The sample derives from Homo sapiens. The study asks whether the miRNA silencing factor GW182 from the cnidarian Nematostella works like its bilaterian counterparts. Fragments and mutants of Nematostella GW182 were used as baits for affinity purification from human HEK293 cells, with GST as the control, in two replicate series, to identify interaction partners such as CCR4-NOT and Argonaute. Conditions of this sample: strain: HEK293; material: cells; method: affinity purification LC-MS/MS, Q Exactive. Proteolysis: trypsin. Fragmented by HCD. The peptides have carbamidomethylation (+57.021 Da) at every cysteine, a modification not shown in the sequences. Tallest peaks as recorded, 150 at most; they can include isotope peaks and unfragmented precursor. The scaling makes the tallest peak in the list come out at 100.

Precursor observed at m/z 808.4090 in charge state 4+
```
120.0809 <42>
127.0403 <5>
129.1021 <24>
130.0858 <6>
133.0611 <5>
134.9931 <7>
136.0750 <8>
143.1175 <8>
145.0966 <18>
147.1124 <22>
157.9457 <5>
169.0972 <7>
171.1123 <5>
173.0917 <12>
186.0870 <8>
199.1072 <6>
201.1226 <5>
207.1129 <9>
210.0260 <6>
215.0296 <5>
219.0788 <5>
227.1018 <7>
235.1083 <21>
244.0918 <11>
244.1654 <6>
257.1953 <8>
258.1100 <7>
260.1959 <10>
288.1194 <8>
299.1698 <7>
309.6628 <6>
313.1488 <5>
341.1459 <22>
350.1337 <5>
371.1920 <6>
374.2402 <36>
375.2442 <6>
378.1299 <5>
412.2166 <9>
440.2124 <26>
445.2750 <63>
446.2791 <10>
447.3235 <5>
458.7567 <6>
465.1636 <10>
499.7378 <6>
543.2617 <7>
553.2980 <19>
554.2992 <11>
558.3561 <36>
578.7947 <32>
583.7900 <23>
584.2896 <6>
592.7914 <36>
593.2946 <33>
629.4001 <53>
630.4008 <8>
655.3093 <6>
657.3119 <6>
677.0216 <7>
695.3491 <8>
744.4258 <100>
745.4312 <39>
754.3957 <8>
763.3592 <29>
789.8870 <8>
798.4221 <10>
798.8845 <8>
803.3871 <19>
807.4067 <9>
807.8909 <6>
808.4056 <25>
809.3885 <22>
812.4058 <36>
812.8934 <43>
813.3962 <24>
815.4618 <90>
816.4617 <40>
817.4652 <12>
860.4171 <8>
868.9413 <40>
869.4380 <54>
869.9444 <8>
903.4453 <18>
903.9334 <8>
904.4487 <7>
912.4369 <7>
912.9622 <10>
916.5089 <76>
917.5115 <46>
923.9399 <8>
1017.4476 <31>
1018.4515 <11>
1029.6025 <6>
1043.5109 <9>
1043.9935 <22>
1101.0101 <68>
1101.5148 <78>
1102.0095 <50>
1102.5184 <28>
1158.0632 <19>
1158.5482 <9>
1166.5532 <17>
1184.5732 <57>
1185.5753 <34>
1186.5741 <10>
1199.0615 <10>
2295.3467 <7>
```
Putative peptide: KKEPVGDDESVPENVLSFDDLTADALANLK via the M+1 peak
Estimated confidence: 0.85
Modified residues: none; Theoretical neutral mass: 3228.6038 Da; Protein: Serine--tRNA ligase, cytoplasmic (SARS1, P49591); Location: 70-99; Neutral mass: 3229.607 Da (M+1 peak); Order not fixed by the main ion series: E3-D7, P12-V15, F18-D19
Fragment matches:
147.1124,y1
260.1959,y2
374.2402,y3
445.2750,y4
558.3561,y5
629.4001,y6
744.4258,y7
815.4618,y8
916.5089,y9
458.7567,y9++
1029.6025,y10
257.1953,b2
129.1021,b2++
754.3957,b7
869.4380,b8
499.7378,b9++
543.2617,b10++
1184.5732,b11
592.7914,b11++
812.4058,b15++
868.9413,b16++
912.4369,b17++
1043.5109,b19++
1101.0101,b20++
130.0858,y1-NH3
798.4221,y8-NH3
695.3491,y13-NH3++
1166.5532,b11-H2O
583.7900,b11-H2O++
803.3871,b15-H2O++
860.4171,b16-NH3++
903.4453,b17-H2O++
903.9334,b17-NH3++
1199.0615,b22-H2O++
145.0966,internal-TA-CO
173.0917,internal-TA
186.0870,internal-AN
199.1072,internal-EP-CO
201.1226,internal-LS
207.1129,internal-SF-CO
227.1018,internal-EP
235.1083,internal-SF
244.0918,internal-EN
258.1100,internal-ADA
288.1194,internal-TAD
299.1698,internal-LAN
341.1459,internal-PEN
350.1337,internal-SFD
371.1920,internal-ADAL
378.1299,internal-FDD
440.2124,internal-VPEN
465.1636,internal-SFDD
553.2980,internal-PENVL
120.0809,Imm-F
375.2442,y3 M+1
446.2791,y4 M+1
554.2992,internal-PENVL M+1
584.2896,b11-H2O++ M+1
593.2946,b11++ M+1
630.4008,y6 M+1
745.4312,y7 M+1
816.4617,y8 M+1
817.4652,y8 M+2
917.5115,y9 M+1
1101.5148,b20++ M+1
1102.0095,b20++ M+2
1102.5184,b20++ M+3
1185.5753,b11 M+1
1186.5741,b11 M+2